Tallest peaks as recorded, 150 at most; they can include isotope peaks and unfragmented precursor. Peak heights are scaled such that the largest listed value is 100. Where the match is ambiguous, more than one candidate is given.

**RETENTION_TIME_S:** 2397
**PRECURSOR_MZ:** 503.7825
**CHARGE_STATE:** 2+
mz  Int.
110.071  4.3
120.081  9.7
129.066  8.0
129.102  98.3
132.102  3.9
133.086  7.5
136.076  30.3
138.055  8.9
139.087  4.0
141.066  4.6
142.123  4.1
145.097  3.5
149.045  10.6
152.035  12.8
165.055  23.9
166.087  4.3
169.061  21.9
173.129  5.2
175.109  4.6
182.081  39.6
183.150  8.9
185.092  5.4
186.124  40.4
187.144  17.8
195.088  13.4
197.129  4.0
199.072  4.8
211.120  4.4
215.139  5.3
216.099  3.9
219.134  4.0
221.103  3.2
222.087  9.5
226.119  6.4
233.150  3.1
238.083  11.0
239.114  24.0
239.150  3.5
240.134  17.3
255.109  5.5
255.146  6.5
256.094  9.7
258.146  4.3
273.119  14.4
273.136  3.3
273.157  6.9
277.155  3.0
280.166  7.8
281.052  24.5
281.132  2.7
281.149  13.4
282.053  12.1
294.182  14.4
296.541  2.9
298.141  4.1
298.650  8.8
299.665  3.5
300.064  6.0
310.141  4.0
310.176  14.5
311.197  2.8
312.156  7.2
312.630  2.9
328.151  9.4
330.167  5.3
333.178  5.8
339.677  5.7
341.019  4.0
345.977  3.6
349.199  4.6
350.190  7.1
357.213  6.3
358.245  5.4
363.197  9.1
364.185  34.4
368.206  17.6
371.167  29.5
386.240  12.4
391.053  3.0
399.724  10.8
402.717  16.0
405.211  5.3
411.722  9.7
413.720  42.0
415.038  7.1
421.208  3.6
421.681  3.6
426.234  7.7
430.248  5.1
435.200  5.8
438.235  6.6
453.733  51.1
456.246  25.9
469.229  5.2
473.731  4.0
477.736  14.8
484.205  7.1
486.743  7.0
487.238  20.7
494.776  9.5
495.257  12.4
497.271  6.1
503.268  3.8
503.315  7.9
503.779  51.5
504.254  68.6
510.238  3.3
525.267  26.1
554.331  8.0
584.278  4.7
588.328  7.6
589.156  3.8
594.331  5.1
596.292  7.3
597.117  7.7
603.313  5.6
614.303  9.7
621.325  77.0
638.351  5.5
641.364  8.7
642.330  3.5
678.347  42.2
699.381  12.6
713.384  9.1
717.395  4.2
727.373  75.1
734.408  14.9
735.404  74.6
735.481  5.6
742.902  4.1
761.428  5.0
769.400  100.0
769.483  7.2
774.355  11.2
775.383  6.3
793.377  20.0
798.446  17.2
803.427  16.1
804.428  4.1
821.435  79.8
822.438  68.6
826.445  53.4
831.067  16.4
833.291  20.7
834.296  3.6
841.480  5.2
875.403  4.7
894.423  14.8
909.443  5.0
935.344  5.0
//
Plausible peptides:
1. GKSLPTEKF | strong, 85%
2. GKSIPTEKF | very weak, 15%
Mass alone cannot separate the I and L versions.
Modifications: none
Formula: C46H75N11O14
Precursor error: +0.9 ppm
Intensity explained: 18%
Bond coverage: 5 of 8
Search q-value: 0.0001
Residues whose order the peaks leave open: G1-K2, P5-E7
Peak annotations, taking the likeliest candidate: 120.08 = imm(F) | 166.09 = y1 | 186.12 = b2 | 255.15 = b3-H2O | 273.16 = b3 | 277.16 = y2-NH3 | 294.18 = y2 | 358.25 = a4 | 386.24 = b4 | 405.21 = y3-H2O | 494.78 = p-H2O^2+ | 503.78 = p^2+ | 603.31 = y5-H2O | 621.33 = y5 | 713.38 = b7 | 734.41 = y6 | 803.43 = y7-H2O | 804.43 = y7-H2O 13C | 821.44 = y7 | 841.48 = b8
Probably co-isolated: GQSPLSQKY/2 at m/z 504.26, with 182.08 = y1 | 273.12 = b3 | 310.18 = y2 | 438.24 = y3 | 525.27 = y4 | 638.35 = y5 | 735.40 = y6 | 822.44 = y7 | 826.45 = b8

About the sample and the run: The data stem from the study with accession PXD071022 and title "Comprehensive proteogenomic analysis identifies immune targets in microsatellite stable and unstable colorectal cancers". The analysed material came from Homo sapiens. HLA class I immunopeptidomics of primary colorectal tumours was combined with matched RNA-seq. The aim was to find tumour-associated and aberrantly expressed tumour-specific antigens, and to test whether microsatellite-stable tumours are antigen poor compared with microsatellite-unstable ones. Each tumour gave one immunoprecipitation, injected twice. Sample details: material: primary tumor tissue (colon); clinical group: colorectal adenocarcinoma; extract: HLA class I peptides (W6/32 immunoprecipitation). The peptides were analyzed without enzymatic digestion. These spectra were measured on Orbitrap Ascend.